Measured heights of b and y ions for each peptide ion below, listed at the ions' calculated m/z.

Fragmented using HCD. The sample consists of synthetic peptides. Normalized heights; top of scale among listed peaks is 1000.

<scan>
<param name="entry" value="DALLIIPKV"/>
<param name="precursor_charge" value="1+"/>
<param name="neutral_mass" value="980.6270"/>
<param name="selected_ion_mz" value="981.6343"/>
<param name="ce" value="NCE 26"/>
<mz>246.181 300.155 343.234 413.239 456.318 526.324 569.402 639.408 682.486 736.460 866.607</mz>
<int>20 120 530 600 200 1000 60 360 20 10 30</int>
<ion>"y(2)" "b(3)" "y(3)" "b(4)" "y(4)" "b(5)" "y(5)" "b(6)" "y(6)" "b(7)" "y(8)"</ion>
</scan>

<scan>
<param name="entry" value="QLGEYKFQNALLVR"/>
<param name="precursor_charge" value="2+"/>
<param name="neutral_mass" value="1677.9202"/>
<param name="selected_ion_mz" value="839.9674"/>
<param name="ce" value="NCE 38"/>
<mz>175.119 242.150 274.187 299.171 387.271 428.214 500.355 544.832 571.393 590.293 626.364 685.436 719.396 775.938 813.494 866.441 960.562 1088.657 1251.721 1380.763 1437.785 1550.869</mz>
<int>480 160 130 180 150 60 110 90 160 20 30 270 30 10 460 10 1000 420 270 60 320 20</int>
<ion>"y(1)" "b(2)" "y(2)" "b(3)" "y(3)" "b(4)" "y(4)" "y(9)++" "y(5)" "b(10)++" "y(10)++" "y(6)" "y(12)++" "y(13)++" "y(7)" "b(7)" "y(8)" "y(9)" "y(10)" "y(11)" "y(12)" "y(13)"</ion>
</scan>

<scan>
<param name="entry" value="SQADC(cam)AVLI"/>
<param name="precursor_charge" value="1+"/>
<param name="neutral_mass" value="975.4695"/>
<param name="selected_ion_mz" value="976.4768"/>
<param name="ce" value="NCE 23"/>
<mz>402.162 562.193 633.230 732.298 845.382</mz>
<int>60 80 320 1000 720</int>
<ion>"b(4)" "b(5)" "b(6)" "b(7)" "b(8)"</ion>
</scan>

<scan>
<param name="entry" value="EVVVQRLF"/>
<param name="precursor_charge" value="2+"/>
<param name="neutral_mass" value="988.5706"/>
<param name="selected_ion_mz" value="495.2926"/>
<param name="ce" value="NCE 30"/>
<mz>166.086 229.118 279.170 328.187 331.703 427.255 435.271 563.330 662.398 711.415 761.467 824.499 860.535</mz>
<int>270 390 40 110 120 10 200 920 1000 30 990 40 10</int>
<ion>"y(1)" "b(2)" "y(2)" "b(3)" "y(5)++" "b(4)" "y(3)" "y(4)" "y(5)" "b(6)" "y(6)" "b(7)" "y(7)"</ion>
</scan>

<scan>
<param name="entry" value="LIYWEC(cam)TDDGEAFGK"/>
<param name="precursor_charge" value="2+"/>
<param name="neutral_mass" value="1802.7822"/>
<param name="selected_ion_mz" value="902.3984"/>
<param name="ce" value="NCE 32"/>
<mz>147.113 204.134 227.175 351.203 390.239 422.240 550.222 551.282 576.318 608.304 705.361 707.783 723.331 838.358 865.391 939.405 1099.436 1228.479 1414.558 1577.621</mz>
<int>80 400 1000 360 270 480 20 60 90 520 60 20 270 240 10 350 790 810 430 270</int>
<ion>"y(1)" "y(2)" "b(2)" "y(3)" "b(3)" "y(4)" "y(10)++" "y(5)" "b(4)" "y(6)" "b(5)" "y(12)++" "y(7)" "y(8)" "b(6)" "y(9)" "y(10)" "y(11)" "y(12)" "y(13)"</ion>
</scan>

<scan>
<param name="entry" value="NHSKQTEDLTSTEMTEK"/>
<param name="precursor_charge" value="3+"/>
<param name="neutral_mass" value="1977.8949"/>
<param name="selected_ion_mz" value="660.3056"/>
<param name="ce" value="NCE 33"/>
<mz>147.113 252.109 276.155 339.141 348.675 377.203 413.196 467.236 470.710 508.244 527.252 595.295 621.291 637.286 642.287 696.342 738.334 825.366 864.404 926.414 940.412 1039.498 1053.496 1154.544 1283.567</mz>
<int>244 610 122 98 24 293 122 49 488 268 98 49 122 219 49 24 415 1000 171 829 146 195 49 244 49</int>
<ion>"y(1)" "b(2)" "y(2)" "b(3)" "b(6)++" "y(3)" "b(7)++" "b(4)" "b(8)++" "y(4)" "b(9)++" "b(5)" "b(11)++" "y(5)" "y(11)++" "b(6)" "y(6)" "y(7)" "y(15)++" "y(8)" "b(8)" "y(9)" "b(9)" "b(10)" "y(11)"</ion>
</scan>

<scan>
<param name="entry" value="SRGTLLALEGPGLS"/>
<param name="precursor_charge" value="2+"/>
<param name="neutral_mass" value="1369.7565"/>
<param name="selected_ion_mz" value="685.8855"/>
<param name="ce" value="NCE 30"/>
<mz>219.134 373.208 406.753 430.230 471.274 499.785 515.294 548.311 559.272 576.822 628.378 672.356 699.415 743.393 812.499 941.541 998.563 1152.637</mz>
<int>130 510 70 450 100 120 110 70 110 200 330 100 540 40 590 1000 830 590</int>
<ion>"y(2)" "y(4)" "b(8)++" "y(5)" "b(9)++" "b(10)++" "b(5)" "b(11)++" "y(6)" "b(12)++" "b(6)" "y(7)" "b(7)" "y(8)" "b(8)" "b(9)" "b(10)" "b(12)"</ion>
</scan>

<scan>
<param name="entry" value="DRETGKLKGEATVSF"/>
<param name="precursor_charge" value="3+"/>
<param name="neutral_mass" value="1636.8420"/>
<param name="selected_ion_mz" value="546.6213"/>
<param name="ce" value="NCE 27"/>
<mz>166.086 253.118 464.764 476.261 557.796 593.315 643.839 687.342 693.373 736.889</mz>
<int>380 560 10 10 20 50 260 90 1000 500</int>
<ion>"y(1)" "y(2)" "b(8)++" "y(9)++" "b(10)++" "b(11)++" "b(12)++" "b(6)" "b(13)++" "b(14)++"</ion>
</scan>

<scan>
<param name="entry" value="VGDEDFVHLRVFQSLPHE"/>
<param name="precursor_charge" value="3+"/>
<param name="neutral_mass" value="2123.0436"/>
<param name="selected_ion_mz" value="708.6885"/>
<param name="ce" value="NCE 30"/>
<mz>157.097 272.124 285.119 382.172 401.167 516.194 556.796 584.791 613.338 681.867 731.402 771.889 804.936 815.405 862.449 871.947 926.971 984.484 1012.995 1225.669</mz>
<int>170 240 130 1000 80 80 100 110 140 420 330 100 270 120 270 130 140 240 720 70</int>
<ion>"b(2)" "b(3)" "y(2)" "y(3)" "b(4)" "b(5)" "y(9)++" "b(10)++" "y(10)++" "y(11)++" "y(12)++" "b(13)++" "y(13)++" "b(14)++" "y(14)++" "b(15)++" "y(15)++" "y(16)++" "y(17)++" "y(10)"</ion>
</scan>

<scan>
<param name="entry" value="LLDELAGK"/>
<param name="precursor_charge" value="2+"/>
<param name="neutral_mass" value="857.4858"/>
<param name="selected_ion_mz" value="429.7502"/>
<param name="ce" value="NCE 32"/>
<mz>147.113 204.134 227.175 275.171 342.202 388.255 471.245 517.298 632.325 745.409</mz>
<int>80 340 120 470 20 220 40 170 1000 470</int>
<ion>"y(1)" "y(2)" "b(2)" "y(3)" "b(3)" "y(4)" "b(4)" "y(5)" "y(6)" "y(7)"</ion>
</scan>

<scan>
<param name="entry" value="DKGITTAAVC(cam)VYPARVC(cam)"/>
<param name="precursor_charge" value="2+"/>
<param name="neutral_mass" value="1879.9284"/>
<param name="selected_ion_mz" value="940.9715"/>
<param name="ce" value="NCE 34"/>
<mz>179.048 244.129 278.117 301.151 414.235 434.218 505.255 515.282 602.308 616.330 687.367 758.404 765.371 802.417 857.473 864.440 883.458 1017.503 1024.470 1123.539 1194.576 1265.613 1366.661 1376.688 1467.708 1580.792 1637.814</mz>
<int>190 340 30 480 210 80 50 90 800 60 100 100 500 60 80 260 50 40 810 580 730 590 570 40 1000 100 300</int>
<ion>"y(1)" "b(2)" "y(2)" "b(3)" "b(4)" "y(3)" "y(4)" "b(5)" "y(5)" "b(6)" "b(7)" "b(8)" "y(6)" "b(15)++" "b(9)" "y(7)" "y(16)++" "b(10)" "y(8)" "y(9)" "y(10)" "y(11)" "y(12)" "b(13)" "y(13)" "y(14)" "y(15)"</ion>
</scan>